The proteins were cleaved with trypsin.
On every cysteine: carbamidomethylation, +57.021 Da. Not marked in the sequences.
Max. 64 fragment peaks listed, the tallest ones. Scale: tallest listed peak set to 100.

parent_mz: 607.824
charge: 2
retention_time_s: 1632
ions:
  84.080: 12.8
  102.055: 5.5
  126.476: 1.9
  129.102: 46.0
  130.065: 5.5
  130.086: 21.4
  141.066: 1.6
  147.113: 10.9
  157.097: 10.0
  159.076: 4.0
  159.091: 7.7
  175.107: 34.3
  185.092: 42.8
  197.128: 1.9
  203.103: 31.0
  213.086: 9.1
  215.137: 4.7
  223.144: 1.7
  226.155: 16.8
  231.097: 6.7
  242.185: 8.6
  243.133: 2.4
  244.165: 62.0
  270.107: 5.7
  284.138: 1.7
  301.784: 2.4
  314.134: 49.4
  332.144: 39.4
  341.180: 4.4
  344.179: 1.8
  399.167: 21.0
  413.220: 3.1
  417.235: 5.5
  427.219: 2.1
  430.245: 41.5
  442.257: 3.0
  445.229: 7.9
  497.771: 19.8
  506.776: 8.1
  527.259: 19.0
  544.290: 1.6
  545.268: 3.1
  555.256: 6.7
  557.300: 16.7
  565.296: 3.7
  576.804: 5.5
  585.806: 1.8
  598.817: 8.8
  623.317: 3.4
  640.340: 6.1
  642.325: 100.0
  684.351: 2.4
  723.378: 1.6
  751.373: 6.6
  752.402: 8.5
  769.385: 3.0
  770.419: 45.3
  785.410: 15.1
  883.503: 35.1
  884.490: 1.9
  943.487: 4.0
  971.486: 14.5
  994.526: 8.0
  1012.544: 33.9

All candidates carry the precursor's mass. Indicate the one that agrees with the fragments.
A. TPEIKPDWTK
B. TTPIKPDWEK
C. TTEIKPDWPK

Best fit: C
b and y ion matches: 2 for A, 5 for B and 16 for C.

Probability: 0.99
Fragment ions: 84.080 (K-NH3 immonium), 102.055 (E immonium), 129.102 (y1-H2O), 130.086 (y1-NH3), 147.113 (y1), 159.091 (W immonium), 175.107 (a2), 185.092 (b2-H2O), 203.103 (b2), 213.086 (int PD), 215.137 (int EI-CO), 226.155 (y2-H2O), 231.097 (int TE), 242.185 (int IK), 243.133 (int EI), 244.165 (y2), 284.138 (int WP), 314.134 (b3-H2O), 332.144 (b3), 341.180 (int KPD), 344.179 (int TEI), 399.167 (int PDW), 413.220 (y3-NH3), 417.235 (a4), 427.219 (b4-H2O), 430.245 (y3), 442.257 (y7^2), 445.229 (b4), 497.771 (y8-H2O^2), 506.776 (y8^2), 527.259 (y4-H2O), 545.268 (y4), 557.300 (y9^2), 598.817 (precursor-H2O^2), 642.325 (y5), 752.402 (y6-H2O), 770.419 (y6), 785.410 (b7), 883.503 (y7), 943.487 (a8), 971.486 (b8), 994.526 (y8-H2O), 1012.544 (y8)